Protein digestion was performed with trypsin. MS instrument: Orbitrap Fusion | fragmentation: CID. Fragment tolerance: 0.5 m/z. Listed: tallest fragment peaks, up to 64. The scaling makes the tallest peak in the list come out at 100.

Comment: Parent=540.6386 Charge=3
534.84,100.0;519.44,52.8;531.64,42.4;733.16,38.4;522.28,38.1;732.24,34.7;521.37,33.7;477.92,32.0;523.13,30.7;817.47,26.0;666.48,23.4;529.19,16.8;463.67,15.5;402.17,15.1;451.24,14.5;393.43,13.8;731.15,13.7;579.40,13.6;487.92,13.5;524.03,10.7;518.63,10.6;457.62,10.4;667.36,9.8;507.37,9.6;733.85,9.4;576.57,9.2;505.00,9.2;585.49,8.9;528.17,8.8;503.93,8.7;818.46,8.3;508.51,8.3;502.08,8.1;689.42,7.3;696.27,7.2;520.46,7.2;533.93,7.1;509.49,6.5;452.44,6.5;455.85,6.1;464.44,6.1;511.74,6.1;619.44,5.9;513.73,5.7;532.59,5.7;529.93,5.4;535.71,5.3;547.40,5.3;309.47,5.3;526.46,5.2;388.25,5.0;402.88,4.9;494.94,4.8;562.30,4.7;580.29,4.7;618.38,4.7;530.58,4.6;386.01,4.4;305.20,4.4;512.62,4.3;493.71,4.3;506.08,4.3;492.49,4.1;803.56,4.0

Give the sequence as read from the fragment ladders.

The neutral mass is 1618.894 Da for the 3+ precursor at m/z 540.6386.

y-ion series, C-terminus onward, starting at 19.018 (water plus a proton):
y1 451.24: +432.22 = K(+304.21)
y2 579.40: +128.16 = Q
y3 666.48: +87.08 = S
y4 803.56: +137.08 = H
Between the last y ion and the whole peptide (MH+): 816.34 = a gap, not read here

b series, N-terminal residue first, counted from a proton (1.007):
b2 547.40: +546.39 = a gap that may be E + L/I, or N + Q, after taking off the terminal +304.21 (this step gives no order)
b3 618.38: +70.98 = A
b4 689.42: +71.04 = A
b5 817.47: +128.05 = Q

These singly charged ions give only part of the sequence: [gap 546.39]AAQHSQK(+304.21).

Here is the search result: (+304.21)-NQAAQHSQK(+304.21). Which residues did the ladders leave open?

- (+304.21)-NQ: calculated 546.309, observed 546.39
Calculated mass 1618.904 Da; observed 1618.894 Da.

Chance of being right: 98%
Fragment assignments: 402.17 = y(4)++, 451.24 = y(1), 477.92 = b(6)++, 502.08 = y(6)++, 519.44 = a(2), 521.37 = b(7)++, 534.84 = precursor-H2O+++, 547.40 = b(2), 579.40 = y(2), 580.29 = y(2) isotope, 585.49 = b(8)++, 618.38 = b(3), 666.48 = y(3), 667.36 = y(3) isotope, 689.42 = b(4), 803.56 = y(4), 817.47 = b(5), 818.46 = b(5) isotope